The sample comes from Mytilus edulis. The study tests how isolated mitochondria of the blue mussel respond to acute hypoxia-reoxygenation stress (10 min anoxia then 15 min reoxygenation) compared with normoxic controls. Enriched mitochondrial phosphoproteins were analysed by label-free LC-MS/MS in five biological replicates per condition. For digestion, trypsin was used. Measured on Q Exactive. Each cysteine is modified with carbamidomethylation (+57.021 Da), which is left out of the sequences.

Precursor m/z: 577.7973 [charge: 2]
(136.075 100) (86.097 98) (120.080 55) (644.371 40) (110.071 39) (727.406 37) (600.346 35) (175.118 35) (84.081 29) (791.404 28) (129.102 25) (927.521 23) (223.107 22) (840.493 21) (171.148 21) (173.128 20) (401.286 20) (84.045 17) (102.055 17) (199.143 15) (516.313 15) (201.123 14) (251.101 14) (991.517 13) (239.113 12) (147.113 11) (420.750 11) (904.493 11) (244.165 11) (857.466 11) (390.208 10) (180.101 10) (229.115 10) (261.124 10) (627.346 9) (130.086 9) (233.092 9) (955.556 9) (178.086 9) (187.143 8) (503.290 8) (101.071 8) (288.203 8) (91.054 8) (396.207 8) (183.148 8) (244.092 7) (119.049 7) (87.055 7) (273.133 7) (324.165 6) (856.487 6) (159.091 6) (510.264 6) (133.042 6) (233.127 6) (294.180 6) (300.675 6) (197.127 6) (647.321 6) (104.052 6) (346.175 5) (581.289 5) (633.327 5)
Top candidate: YSLM[Oxidation]QDILR 0.99
Modifications: oxidation on M4
Formula: C50H83N13O16S
Monoisotopic mass: 1153.5801 Da
Share of listed intensity explained: 57%
Bond coverage: 8 of 8
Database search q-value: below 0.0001
Species: Mytilus edulis
Precursor neutral mass: 1153.580 Da
Assigned peaks: y1 +R 175.12; y2 +L 288.20; y3 +I 401.29; y4 +D 516.31; y5 +Q 644.37; y6 +M[Oxidation] 791.40; y6++ 396.21; y7 +L 904.49; y8 +S 991.52; b2 +YS 251.10; y5-NH3 627.35; y6-CH4SO 727.41; y7-CH4SO 840.49; y8-CH4SO 927.52; b2-H2O 233.09; b3-H2O 346.18; a2 223.11; int. SL-CO 173.13; int. SL 201.12; int. DI 229.12; int. QD 244.09; int. LM[Oxidation] 261.12; Imm-Q-NH3 84.05; Imm-L/I 86.10; Imm-Q 101.07; Imm-M 104.05; Imm-Y 136.08